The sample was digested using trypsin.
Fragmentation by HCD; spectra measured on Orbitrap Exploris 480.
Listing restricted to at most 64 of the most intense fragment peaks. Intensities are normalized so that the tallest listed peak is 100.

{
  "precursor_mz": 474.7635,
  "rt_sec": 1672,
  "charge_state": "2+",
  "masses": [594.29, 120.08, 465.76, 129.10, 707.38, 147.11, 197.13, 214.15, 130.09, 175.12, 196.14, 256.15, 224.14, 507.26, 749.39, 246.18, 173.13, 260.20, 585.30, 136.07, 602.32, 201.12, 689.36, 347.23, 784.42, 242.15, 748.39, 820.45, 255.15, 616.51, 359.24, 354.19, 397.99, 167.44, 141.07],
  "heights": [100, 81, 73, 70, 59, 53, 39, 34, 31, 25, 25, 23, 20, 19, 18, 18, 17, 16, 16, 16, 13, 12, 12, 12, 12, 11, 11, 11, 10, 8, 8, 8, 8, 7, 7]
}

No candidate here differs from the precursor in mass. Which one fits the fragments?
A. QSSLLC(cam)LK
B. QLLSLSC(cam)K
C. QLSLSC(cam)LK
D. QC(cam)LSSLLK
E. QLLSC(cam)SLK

Best fit: E

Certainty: confident, 99%
What each peak is: y1 at 147.11 | y2 at 260.20 | y3 at 347.23 | y4 at 507.26 | y5 at 594.29 | y6 at 707.38 | y6²⁺ at 354.19 | y7 at 820.45 | b2 at 242.15 | y1-H2O at 129.10 | y1-NH3 at 130.09 | y6-H2O at 689.36 | b2-H2O at 224.14 | a2 at 214.15 | p-H2O²⁺ at 465.76 | int. LS-CO at 173.13 | int. LS at 201.12